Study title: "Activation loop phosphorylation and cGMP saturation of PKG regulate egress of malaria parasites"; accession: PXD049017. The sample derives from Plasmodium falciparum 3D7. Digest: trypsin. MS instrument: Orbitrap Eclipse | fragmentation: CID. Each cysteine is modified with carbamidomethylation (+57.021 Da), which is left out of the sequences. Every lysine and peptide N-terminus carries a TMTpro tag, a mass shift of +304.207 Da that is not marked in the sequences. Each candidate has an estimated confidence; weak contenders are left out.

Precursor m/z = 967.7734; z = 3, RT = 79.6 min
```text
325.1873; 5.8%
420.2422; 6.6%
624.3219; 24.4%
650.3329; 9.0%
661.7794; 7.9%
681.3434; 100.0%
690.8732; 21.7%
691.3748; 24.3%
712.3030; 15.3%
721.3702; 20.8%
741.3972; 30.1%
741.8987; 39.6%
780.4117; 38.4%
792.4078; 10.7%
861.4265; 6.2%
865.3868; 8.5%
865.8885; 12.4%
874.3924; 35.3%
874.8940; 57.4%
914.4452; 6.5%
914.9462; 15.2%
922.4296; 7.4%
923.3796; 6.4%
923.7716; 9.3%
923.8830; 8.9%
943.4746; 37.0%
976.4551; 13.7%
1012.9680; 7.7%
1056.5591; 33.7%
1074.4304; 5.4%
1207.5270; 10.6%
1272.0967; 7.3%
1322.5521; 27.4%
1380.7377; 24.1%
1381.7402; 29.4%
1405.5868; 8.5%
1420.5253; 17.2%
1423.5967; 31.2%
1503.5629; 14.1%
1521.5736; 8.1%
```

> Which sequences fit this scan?
DETAAS(+79.97)DCADTPNILYVGPHQSR
Reliability: near certain

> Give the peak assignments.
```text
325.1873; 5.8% internal PNI
420.2422; 6.6% b1
624.3219; 24.4% y5
650.3329; 9.0% b3
661.7794; 7.9% ?
681.3434; 100.0% y6
690.8732; 21.7% y12++
691.3748; 24.3% y12++ 13C
712.3030; 15.3% ?
721.3702; 20.8% b4
741.3972; 30.1% y13++
741.8987; 39.6% y13++ 13C
780.4117; 38.4% y7
792.4078; 10.7% b5
861.4265; 6.2% b6-H3PO4
865.3868; 8.5% ?
865.8885; 12.4% ?
874.3924; 35.3% ?
874.8940; 57.4% ?
914.4452; 6.5% y16++
914.9462; 15.2% ?
922.4296; 7.4% ?
923.3796; 6.4% ?
923.7716; 9.3% ?
923.8830; 8.9% ?
943.4746; 37.0% y8
976.4551; 13.7% b7-H3PO4
1012.9680; 7.7% ?
1056.5591; 33.7% y9
1074.4304; 5.4% b7
1207.5270; 10.6% b9-H3PO4
1272.0967; 7.3% ?
1322.5521; 27.4% b10-H3PO4
1380.7377; 24.1% y12
1381.7402; 29.4% y12 13C
1405.5868; 8.5% ?
1420.5253; 17.2% b10
1423.5967; 31.2% b11-H3PO4
1503.5629; 14.1% b11-H2O
1521.5736; 8.1% b11
```